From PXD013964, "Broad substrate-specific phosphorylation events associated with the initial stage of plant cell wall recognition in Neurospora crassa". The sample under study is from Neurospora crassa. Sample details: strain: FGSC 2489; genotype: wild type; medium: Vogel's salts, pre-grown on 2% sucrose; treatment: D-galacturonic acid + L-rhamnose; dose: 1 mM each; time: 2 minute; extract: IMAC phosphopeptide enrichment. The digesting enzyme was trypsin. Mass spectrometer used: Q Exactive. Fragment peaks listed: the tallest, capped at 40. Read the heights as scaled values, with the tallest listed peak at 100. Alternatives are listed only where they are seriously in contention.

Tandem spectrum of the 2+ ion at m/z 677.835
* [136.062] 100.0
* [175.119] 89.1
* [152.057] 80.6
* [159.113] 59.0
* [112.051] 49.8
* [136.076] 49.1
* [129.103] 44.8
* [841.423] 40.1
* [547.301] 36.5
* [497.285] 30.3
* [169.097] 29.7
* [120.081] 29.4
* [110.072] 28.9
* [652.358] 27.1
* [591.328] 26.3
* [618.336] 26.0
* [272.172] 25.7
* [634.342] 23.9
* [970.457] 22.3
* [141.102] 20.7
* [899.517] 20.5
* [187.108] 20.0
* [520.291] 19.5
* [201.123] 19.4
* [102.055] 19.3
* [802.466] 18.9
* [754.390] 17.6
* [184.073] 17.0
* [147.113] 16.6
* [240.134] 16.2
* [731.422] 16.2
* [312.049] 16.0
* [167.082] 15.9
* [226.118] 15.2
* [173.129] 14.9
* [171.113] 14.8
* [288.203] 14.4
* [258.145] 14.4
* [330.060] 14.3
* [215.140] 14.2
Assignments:
  120.081 Imm-F
  173.129 a2
  175.119 y1
  201.123 b2
  547.301 y4
  618.336 y5
  731.422 y6
  802.466 y7
  899.517 y8
Proposed peptides:
1. ISS[+79.9663]SPALAPFQR as its M+1 isotope (good)
2. NS[+79.9663]LNLVHPQPR (speculative)
PTMs: phosphorylation on S3
Elemental formula: C57H93N16O20P
Calculated mass: 1352.6490 Da